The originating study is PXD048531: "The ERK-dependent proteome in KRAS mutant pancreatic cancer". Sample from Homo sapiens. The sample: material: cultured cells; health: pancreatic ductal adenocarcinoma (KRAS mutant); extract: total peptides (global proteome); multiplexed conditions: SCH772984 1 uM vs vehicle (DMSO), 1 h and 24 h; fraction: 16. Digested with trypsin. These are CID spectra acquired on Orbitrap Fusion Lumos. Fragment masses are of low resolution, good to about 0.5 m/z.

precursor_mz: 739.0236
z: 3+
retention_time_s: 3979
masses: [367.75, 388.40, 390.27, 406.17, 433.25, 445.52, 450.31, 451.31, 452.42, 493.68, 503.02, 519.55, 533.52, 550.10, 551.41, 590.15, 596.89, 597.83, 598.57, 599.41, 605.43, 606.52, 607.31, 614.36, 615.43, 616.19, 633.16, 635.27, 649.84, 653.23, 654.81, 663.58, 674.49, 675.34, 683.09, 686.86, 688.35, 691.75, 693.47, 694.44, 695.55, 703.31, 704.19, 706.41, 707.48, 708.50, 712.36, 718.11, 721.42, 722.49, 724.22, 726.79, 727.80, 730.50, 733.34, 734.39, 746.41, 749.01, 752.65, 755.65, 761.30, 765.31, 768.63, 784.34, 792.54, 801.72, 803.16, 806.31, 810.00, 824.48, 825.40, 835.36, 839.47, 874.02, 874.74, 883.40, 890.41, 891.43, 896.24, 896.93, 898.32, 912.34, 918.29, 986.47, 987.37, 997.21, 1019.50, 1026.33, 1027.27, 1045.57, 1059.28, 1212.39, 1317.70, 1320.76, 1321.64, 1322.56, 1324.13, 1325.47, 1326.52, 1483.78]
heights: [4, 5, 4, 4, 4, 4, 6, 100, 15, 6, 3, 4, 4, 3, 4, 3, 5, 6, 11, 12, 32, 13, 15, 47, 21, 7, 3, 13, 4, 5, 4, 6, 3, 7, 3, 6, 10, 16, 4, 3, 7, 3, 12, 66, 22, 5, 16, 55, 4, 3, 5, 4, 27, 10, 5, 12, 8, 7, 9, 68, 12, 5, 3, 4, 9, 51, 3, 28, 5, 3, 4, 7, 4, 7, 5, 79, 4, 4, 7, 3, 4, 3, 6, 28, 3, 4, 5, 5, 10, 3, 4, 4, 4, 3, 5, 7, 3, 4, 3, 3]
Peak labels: y(1) +K[+304.2071] (451.31), y(2) +Y (614.36), y(3) +M[+15.9949] (761.30), y(5) +EE (1019.50), y(9)²⁺ (755.65), y(10)²⁺ +T (806.31), b(3) +[+304.2071]-NSV (605.43), b(4) +T (706.41), b(8)²⁺ (598.57), b(10)²⁺ +EE (727.80), b(11)²⁺ +M[+15.9949] (801.72), y(9)-H2O²⁺ (746.41), b(4)-H2O (688.35), b(11)-H2O²⁺ (792.54), y(1)+i (452.42), b(3)+i (606.52), y(2)+i (615.43), b(4)+i (707.48)
Candidates: {"[+304.2071]-NSVTPDM[+15.9949]MEEM[+15.9949]YK[+304.2071]": "tentative, 60%", "[+304.2071]-NSVTPDMM[+15.9949]EEM[+15.9949]YK[+304.2071]": "speculative, 35%"}
The peaks do not settle the modification site.
From protein: Large ribosomal subunit protein uL18 (RPL5, P46777)
Position in protein: 229-241
Species: Homo sapiens